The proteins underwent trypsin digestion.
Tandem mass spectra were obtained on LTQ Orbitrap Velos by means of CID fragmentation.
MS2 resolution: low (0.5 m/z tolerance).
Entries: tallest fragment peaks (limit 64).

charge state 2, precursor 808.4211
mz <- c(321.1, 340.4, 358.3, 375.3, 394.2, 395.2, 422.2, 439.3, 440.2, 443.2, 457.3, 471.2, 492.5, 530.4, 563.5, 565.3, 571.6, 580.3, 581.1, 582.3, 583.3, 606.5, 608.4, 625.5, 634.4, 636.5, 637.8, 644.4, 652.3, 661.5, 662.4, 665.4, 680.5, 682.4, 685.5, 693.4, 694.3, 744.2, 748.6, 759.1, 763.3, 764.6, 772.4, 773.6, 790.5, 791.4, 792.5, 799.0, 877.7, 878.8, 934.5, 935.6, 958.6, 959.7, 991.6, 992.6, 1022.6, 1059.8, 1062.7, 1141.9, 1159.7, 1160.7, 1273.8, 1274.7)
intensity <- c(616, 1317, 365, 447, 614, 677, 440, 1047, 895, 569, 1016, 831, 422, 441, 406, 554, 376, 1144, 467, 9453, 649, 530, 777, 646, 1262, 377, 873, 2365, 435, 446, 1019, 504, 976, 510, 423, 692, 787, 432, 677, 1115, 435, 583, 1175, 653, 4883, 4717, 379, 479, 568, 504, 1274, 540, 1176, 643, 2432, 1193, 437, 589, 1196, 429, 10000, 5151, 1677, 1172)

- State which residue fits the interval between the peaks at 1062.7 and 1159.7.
  With a residue mass of 97.1, proline (P) matches the gap of 97.0.

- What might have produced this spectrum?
  AGTLNPAGGSQSSIVTR
Confidence in the match: near certain, 99%

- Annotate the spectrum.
  * 375.3 = y3 +VTR
* 662.4 = y6 +SSI
* 790.5 = y7 +Q
* 877.7 = y8 +S
* 934.5 = y9 +G
* 991.6 = y10 +G
* 1062.7 = y11 +A
* 1159.7 = y12 +P
* 580.3 = y12^2+
* 1273.8 = y13 +N
* 457.3 = b5
* 625.5 = b7 +PA
* 682.4 = b8 +G
* 358.3 = y3-NH3
* 644.4 = y6-H2O
* 772.4 = y7-H2O
* 439.3 = b5-H2O
* 608.4 = b7-NH3
* 665.4 = b8-NH3
* 773.6 = y7-H2O 13C
* 935.6 = y9 13C
* 992.6 = y10 13C
* 1160.7 = y12 13C
* 1274.7 = y13 13C

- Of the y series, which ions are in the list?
  y3, y6, y7, y8, y9, y10, y11, y12 and y13.